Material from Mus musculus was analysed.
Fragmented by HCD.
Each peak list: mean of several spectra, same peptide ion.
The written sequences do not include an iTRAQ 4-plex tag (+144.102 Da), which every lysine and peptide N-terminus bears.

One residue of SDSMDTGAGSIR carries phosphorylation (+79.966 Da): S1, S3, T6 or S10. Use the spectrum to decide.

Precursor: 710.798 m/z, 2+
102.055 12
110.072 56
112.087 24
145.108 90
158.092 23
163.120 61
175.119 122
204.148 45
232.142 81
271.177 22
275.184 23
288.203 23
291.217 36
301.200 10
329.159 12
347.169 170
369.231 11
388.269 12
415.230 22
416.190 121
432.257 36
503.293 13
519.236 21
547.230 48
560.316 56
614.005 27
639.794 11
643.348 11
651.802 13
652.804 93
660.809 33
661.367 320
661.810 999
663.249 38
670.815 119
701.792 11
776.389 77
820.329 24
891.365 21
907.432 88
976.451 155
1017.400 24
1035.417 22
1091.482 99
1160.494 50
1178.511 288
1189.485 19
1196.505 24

The modification sits at S3, so the peptide is SDS[Phospho]MDTGAGSIR. b1 at 232.142 and b2 at 347.169 will fit S3 but will not fit S1. Fits S3, not T6: y7 at 661.367, y8 at 776.389 and y9 at 907.432. There is a fit between y7 at 661.367, y8 at 776.389 and y9 at 907.432 and S3, and none between y7 at 661.367, y8 at 776.389 and y9 at 907.432 and S10.

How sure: 0.99
What each peak is: 661.810 (precursor-H3PO4^2+), 661.367 (y7), 347.169 (b2), 976.451 (y10-H3PO4), 175.119 (y1), 416.190 (b3-H3PO4), 1091.482 (y11-H3PO4), 145.108 (cleaved tag), 907.432 (y9), 232.142 (b1), 776.389 (y8), 560.316 (y6), 547.230 (b4-H3PO4), 204.148 (a1), 432.257 (y4), 820.329 (b7-H3PO4), 112.087 (immonium R-NH3), 288.203 (y2), 158.092 (y1-NH3), 271.177 (y2-NH3), 1035.417 (b10-H3PO4), 415.230 (y4-NH3), 891.365 (b8-H3PO4), 503.293 (y5), 329.159 (b2-H2O), 643.348 (y7-H2O), 701.792 (precursor-H2O^2+)